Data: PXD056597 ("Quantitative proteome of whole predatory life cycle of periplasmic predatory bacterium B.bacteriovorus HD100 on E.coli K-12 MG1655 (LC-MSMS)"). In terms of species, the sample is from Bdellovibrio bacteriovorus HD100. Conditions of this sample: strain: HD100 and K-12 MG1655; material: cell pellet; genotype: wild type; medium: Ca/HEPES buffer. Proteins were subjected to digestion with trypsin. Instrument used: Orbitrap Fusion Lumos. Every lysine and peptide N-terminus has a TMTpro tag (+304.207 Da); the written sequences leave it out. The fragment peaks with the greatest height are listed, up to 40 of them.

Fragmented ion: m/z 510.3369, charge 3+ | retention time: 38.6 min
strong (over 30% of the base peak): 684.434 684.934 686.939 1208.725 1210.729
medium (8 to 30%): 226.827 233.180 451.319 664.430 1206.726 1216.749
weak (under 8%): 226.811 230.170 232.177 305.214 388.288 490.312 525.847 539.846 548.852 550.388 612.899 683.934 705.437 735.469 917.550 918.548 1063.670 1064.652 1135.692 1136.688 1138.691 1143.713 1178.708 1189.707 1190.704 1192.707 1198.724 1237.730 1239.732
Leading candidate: GKAGGVK
Probability: 90%
Runners-up: none in contention
PTMs: only the fixed ones
Elemental formula: C50[13C]21H124N12[15N]6O17
Calculated monoisotopic mass: 1527.9918 Da
Precursor error: -1.9 ppm
Intensity explained: 8%
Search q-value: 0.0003
Source protein: Transcriptional regulator (Bd1163, Q6MNS4)
Position in protein: 58-64
Organism: Bdellovibrio bacteriovorus
Observed mass: 1527.989 Da
Stretches of unproven order: G1-K2
Labelled peaks: 451.32 (y1); 550.39 (y2); 664.43 (y4); 735.47 (y5); 490.31 (b5(2+)); 539.85 (b6(2+)); 305.21 (intact tag)